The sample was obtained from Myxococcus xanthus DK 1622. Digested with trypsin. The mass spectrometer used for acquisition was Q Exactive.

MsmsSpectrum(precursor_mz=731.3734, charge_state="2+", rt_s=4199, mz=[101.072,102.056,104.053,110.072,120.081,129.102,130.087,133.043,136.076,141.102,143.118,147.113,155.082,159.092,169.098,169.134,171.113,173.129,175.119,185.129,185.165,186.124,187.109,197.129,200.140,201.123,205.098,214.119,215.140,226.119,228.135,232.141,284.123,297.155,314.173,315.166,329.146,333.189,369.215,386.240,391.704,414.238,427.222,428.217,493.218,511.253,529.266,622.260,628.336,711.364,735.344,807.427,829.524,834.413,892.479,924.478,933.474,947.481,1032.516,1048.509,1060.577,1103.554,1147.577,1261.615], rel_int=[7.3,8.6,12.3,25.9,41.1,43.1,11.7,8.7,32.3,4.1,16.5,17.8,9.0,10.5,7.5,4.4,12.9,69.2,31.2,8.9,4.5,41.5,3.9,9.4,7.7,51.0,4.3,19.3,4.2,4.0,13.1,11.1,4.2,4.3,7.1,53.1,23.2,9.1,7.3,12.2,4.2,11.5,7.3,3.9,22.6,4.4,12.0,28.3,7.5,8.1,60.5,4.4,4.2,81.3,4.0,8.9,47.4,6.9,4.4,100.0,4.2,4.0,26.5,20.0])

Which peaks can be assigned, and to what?
175.119 → y1 +R
232.141 → y2 +G
333.189 → y3 +T
493.218 → y4 +C[+57.0215]
622.260 → y5 +E
735.344 → y6 +L
834.413 → y7 +V
933.474 → y8 +V
1048.509 → y9 +D
1147.577 → y10 +V
1261.615 → y11 +N
201.123 → b2 +SL
315.166 → b3 +N
414.238 → b4 +V
529.266 → b5 +D
628.336 → b6 +V
297.155 → b3-H2O
511.253 → b5-H2O
173.129 → a2
386.240 → a4
186.124 → int NV-CO
200.140 → int LN-CO
214.119 → int NV
228.135 → int LN
314.173 → int VDV
329.146 → int NVD
428.217 → int NVDV
102.056 → imm. E
133.043 → imm. C(cam)

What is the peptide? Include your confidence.
SLNVDVVLEC[+57.0215]TGR (99%)

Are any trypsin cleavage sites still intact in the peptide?
No, none.

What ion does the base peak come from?
m/z 1048.509 = y9; the last 9 residues (DVVLECTGR), charge 1+.